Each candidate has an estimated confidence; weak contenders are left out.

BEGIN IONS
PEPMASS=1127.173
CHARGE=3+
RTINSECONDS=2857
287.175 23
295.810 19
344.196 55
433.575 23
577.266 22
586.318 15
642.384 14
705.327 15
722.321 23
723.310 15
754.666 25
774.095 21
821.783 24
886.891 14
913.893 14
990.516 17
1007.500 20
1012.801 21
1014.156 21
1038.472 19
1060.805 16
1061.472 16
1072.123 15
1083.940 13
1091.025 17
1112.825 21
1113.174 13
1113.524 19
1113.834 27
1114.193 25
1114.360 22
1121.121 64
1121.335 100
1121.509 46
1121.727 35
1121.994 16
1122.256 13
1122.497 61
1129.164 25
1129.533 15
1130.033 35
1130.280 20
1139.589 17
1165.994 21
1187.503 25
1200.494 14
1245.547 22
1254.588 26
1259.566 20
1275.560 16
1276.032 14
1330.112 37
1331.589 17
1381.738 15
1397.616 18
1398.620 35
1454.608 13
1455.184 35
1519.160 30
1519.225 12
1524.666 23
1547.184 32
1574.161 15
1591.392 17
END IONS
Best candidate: no confident match
Measured neutral mass: 3378.497 Da

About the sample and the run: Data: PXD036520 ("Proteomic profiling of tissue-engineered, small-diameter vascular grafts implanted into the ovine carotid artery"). The sample was taken from Ovis aries. Proteolytic enzyme: trypsin. Instrument | timsTOF Pro.